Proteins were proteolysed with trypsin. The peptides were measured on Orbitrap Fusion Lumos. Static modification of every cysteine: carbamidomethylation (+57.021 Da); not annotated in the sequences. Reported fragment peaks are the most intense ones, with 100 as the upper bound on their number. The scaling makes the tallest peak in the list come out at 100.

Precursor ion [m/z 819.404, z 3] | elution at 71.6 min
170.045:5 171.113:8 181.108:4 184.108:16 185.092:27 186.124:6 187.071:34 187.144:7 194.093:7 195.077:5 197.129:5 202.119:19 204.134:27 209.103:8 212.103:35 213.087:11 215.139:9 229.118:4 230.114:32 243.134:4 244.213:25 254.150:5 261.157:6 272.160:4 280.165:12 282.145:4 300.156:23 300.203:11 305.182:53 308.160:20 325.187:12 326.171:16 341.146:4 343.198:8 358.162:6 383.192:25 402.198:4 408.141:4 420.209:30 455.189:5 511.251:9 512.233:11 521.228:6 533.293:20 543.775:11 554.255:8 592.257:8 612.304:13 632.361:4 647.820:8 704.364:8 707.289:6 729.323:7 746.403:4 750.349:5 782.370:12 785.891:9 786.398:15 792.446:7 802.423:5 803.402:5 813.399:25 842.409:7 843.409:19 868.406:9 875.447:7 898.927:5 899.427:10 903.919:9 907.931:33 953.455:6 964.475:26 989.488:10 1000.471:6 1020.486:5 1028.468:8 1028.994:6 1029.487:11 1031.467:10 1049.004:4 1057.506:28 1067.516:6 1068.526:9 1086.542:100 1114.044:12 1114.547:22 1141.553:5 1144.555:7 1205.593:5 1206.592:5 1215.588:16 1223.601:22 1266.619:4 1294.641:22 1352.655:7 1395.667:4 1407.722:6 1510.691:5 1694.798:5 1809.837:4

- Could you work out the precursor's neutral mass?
  2455.190 Da; that is (m/z − 1.00728) times 3.

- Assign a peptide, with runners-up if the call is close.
  1. QTLGEIEDYIAHPNENVIDTGK, very high, 99%

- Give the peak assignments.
  y_10 1086.542
y_3 305.182
b_2-H2O 212.103
internal-GE 187.071
y_16++ 907.931
b_2 230.114
y_4 420.209
y_19++ 1057.506
y_2 204.134
y_17++ 964.475
precursor-H2O+++ 813.399
b_4-NH3 383.192
internal-LGE 300.156
y_11 1223.601
y_12 1294.641
y_20++ isotope 1114.547
y_5 533.293
a_2 202.119
y_15++ 843.409
b_11-H2O 1215.588
b_3-NH3 326.171
y_14++ isotope 786.398
y_11++ 612.304
y_20++ 1114.044
b_3-H2O 325.187
b_14-H2O++ 782.370
b_2-NH3 213.087
b_5-NH3 512.233
y_10++ 543.775
y_18++ isotope 1029.487
y_16-H2O++ isotope 899.427
y_9 989.488
b_9-H2O 1031.467
y_10-H2O 1068.526
b_8-H2O 868.406
y_14++ 785.891
internal-TL 215.139
b_16-H2O++ 903.919
b_5-H2O 511.251
internal-LG 171.113
y_12++ 647.820
y_13++ 704.364
internal-AH 209.103
internal-PNENV 554.255
b_3 343.198
b_10-H2O 1144.555
internal-TL-CO 187.144
y_8 875.447
b_12-H2O 1352.655
b_19-H2O++ 1067.516
y_18++ 1028.994
internal-IEDY 521.228
y_2-H2O 186.124
y_13 1407.722
b_17-H2O++ 953.455
internal-IED 358.162
internal-TL-H2O 197.129
y_16-H2O++ 898.927
y_11-H2O isotope 1206.592
y_11-H2O 1205.593
internal-PNEN 455.189
internal-TLG-H2O 254.150
y_18-NH3++ 1020.486
internal-LGE-H2O 282.145
y_7 746.403
internal-EI 243.134
internal-ID 229.118
internal-PNE 341.146
y_4-H2O 402.198
y_6 632.361
internal-EDY 408.141
internal-AH-CO 181.108
internal-TLG 272.160

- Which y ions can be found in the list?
  y2, y3, y4, y5, y6, y7, y8, y9, y10, y11, y12, y13, y14, y15, y16, y17, y18, y19 and y20.

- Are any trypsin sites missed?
  None were missed.